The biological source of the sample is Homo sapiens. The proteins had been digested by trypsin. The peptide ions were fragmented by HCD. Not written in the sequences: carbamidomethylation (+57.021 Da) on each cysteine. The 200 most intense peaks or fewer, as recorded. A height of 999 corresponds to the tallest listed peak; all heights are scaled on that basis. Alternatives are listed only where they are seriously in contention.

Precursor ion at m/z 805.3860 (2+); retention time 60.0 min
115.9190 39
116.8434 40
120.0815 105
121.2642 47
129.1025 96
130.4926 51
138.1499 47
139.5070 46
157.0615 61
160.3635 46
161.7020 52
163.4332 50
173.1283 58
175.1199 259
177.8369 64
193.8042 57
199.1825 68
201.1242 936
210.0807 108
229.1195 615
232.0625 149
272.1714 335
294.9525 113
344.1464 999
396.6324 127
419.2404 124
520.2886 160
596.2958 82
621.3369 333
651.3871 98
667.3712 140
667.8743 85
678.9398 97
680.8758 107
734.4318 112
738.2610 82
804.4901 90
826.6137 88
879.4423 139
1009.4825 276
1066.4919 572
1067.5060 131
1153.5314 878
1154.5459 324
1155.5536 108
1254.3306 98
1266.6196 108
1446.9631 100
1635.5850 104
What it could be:
1) DLDLSGN(deam)CLTTFPR (confident, 99%)
PTMs: deamidation on N7
Chemical formula: C68H108N18O25S
Theoretical neutral mass: 1608.7454 Da
Precursor mass error: +7.5 ppm
Source protein: Transforming growth factor beta activator LRRC33 (NRROS, Q86YC3)
Species: Homo sapiens
Fragment assignments:
120.0815 → Imm-F
175.1199 → y1
201.1242 → a2
229.1195 → b2
272.1714 → y2
344.1464 → b3
419.2404 → y3
520.2886 → y4
621.3369 → y5
734.4318 → y6
1009.4825 → y8
1066.4919 → y9
1153.5314 → y10
1266.6196 → y11